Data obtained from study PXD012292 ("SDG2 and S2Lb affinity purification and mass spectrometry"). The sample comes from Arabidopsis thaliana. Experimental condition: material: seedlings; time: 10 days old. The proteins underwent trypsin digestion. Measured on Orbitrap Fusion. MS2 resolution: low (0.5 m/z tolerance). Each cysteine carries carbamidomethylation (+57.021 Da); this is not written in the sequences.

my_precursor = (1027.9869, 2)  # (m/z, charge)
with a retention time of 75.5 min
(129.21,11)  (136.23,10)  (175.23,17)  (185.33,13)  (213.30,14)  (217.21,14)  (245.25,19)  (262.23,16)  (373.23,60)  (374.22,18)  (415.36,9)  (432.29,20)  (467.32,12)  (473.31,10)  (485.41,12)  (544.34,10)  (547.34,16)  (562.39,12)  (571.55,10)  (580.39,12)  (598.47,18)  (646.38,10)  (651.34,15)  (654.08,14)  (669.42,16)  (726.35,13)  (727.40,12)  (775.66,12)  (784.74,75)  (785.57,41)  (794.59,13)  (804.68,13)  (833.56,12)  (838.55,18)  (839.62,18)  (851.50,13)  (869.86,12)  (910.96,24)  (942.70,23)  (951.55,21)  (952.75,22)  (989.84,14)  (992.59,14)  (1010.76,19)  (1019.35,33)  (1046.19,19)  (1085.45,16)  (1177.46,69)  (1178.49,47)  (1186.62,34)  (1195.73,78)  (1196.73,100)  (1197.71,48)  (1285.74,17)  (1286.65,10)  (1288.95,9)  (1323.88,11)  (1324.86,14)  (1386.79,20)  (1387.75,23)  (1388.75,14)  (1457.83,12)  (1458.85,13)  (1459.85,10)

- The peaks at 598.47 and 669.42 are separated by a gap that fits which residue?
  Subtraction gives 70.95, which matches the residue mass of alanine (A) (71.04).

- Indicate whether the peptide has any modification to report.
  Yes. Mods: oxidation on M14.

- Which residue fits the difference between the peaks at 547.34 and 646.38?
  Taking the difference yields 99.04, in agreement with valine (V), residue mass 99.07.

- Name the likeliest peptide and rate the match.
  DGPGGTLATVTEYM(ox)VDGSLR
Match probability: 0.99

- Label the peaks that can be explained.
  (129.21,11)[unknown]  (136.23,10)[Imm-Y]  (175.23,17)[y1]  (185.33,13)[unknown]  (213.30,14)[unknown]  (217.21,14)[unknown]  (245.25,19)[unknown]  (262.23,16)[unknown]  (373.23,60)[unknown]  (374.22,18)[unknown]  (415.36,9)[y4-17]  (432.29,20)[y4]  (467.32,12)[b6-18]  (473.31,10)[unknown]  (485.41,12)[b6]  (544.34,10)[unknown]  (547.34,16)[y5]  (562.39,12)[unknown]  (571.55,10)[unknown]  (580.39,12)[b7-18]  (598.47,18)[b7]  (646.38,10)[y6]  (651.34,15)[b8-18]  (654.08,14)[unknown]  (669.42,16)[b8]  (726.35,13)[unknown]  (727.40,12)[unknown]  (775.66,12)[unknown]  (784.74,75)[unknown]  (785.57,41)[unknown]  (794.59,13)[unknown]  (804.68,13)[unknown]  (833.56,12)[unknown]  (838.55,18)[unknown]  (839.62,18)[unknown]  (851.50,13)[b10-18]  (869.86,12)[unknown]  (910.96,24)[unknown]  (942.70,23)[unknown]  (951.55,21)[unknown]  (952.75,22)[unknown]  (989.84,14)[unknown]  (992.59,14)[unknown]  (1010.76,19)[unknown]  (1019.35,33)[prec-18^2]  (1046.19,19)[unknown]  (1085.45,16)[unknown]  (1177.46,69)[unknown]  (1178.49,47)[unknown]  (1186.62,34)[y10]  (1195.73,78)[unknown]  (1196.73,100)[unknown]  (1197.71,48)[unknown]  (1285.74,17)[y11]  (1286.65,10)[y11 13C]  (1288.95,9)[unknown]  (1323.88,11)[unknown]  (1324.86,14)[unknown]  (1386.79,20)[y12]  (1387.75,23)[unknown]  (1388.75,14)[unknown]  (1457.83,12)[y13]  (1458.85,13)[y13 13C]  (1459.85,10)[unknown]